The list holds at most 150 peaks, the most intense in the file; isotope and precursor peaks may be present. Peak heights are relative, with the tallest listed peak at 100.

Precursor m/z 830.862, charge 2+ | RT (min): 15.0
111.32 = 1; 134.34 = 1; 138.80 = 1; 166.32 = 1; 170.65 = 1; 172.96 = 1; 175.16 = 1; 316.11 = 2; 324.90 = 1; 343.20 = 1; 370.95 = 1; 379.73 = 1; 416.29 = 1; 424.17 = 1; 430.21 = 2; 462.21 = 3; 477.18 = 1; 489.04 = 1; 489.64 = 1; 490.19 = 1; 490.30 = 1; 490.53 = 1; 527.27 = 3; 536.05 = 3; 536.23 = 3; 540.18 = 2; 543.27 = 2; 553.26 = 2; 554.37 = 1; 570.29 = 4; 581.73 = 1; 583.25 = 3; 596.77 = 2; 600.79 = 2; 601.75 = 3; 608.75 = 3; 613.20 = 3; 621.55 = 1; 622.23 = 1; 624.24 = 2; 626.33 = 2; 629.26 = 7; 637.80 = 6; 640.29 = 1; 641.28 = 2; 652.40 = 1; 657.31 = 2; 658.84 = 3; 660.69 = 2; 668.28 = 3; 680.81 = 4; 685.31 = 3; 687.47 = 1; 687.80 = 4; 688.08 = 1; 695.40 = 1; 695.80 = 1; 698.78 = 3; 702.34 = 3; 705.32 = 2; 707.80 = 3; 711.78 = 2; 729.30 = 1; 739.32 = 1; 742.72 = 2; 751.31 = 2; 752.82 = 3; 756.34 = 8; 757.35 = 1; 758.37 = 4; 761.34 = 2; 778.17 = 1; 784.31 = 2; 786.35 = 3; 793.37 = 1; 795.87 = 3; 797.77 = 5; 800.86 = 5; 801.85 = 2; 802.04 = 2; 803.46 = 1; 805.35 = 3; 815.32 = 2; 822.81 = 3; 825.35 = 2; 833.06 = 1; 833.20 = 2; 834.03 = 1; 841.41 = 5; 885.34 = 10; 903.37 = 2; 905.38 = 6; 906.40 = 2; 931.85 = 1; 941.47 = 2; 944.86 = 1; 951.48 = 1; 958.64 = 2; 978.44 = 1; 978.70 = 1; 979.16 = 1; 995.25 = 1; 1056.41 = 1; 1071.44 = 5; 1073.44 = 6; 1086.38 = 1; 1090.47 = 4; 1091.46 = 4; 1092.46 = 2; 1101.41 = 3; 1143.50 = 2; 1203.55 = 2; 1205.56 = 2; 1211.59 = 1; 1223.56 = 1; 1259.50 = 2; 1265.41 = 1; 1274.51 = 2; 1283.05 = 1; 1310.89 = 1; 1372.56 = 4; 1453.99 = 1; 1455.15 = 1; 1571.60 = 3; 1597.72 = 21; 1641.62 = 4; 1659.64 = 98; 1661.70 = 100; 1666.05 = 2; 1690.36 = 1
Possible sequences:
  AADEALNAM[Oxidation]TSNGSHR (good, 90%)
PTMs: oxidation on M9
Chemical formula: C64H105N23O27S
Calculated monoisotopic mass: 1659.7271 Da
Share of listed intensity explained: 12%
Bond coverage: 8 of 15
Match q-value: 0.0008
Source protein: Stromal interaction molecule 1 (STIM1, Q13586)
Position in protein: 543-558
Species: Homo sapiens
Neutral mass: 1659.709 Da
Order not shown by the fragments: A1-E4, N12-R16
Fragment assignments:
553.26  b6-H2O+
637.80  y12++
657.31  y6+
668.28  b7-NH3+
685.31  b7+
739.32  b8-NH3+
751.31  y14-NH3++
756.34  b8+
786.35  y15-H2O++
903.37  b9+
905.38  y8+
1073.44  b11-H2O+
1090.47  y10+
1091.46  b11+
1092.46  b11+ isotope
1203.55  y11+

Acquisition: The material is from Homo sapiens. Digest: trypsin. The instrument in this experiment was timsTOF Pro 2.